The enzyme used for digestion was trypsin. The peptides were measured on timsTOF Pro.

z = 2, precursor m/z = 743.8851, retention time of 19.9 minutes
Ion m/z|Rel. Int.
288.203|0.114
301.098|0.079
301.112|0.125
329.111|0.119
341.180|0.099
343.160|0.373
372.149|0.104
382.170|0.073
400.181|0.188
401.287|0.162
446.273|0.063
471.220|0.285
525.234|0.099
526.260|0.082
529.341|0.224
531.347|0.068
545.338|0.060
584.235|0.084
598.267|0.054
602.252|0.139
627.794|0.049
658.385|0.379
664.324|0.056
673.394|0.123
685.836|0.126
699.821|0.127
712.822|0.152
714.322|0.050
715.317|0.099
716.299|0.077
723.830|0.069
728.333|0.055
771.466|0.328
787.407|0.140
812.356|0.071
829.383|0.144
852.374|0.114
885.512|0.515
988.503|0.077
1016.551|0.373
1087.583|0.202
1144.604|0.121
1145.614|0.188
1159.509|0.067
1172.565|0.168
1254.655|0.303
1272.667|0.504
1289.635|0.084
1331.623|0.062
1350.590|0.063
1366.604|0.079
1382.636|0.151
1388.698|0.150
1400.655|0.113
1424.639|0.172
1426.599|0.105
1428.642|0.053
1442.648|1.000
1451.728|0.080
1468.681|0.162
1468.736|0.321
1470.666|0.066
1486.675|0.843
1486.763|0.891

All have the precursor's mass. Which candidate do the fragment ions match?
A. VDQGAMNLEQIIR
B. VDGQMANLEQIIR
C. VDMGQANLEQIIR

A, peptide VDQGAMNLEQIIR. Totals of matched b and y ions: 16 for A, 12 for B and 10 for C.

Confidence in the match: high
Fragment ions:
- 288.203: y2 +IR
- 401.287: y3 +I
- 529.341: y4 +Q
- 658.385: y5 +E
- 771.466: y6 +L
- 885.512: y7 +N
- 1016.551: y8 +M
- 1087.583: y9 +A
- 1144.604: y10 +G
- 1272.667: y11 +Q
- 343.160: b3 +VDQ
- 400.181: b4 +G
- 471.220: b5 +A
- 602.252: b6 +M
- 716.299: b7 +N
- 829.383: b8 +L
- 1254.655: y11-H2O
- 685.836: y12-NH3 2+
- 382.170: b4-H2O
- 812.356: b8-NH3
- 1486.763: prec
- 301.112: internal DQG
- 372.149: internal DQGA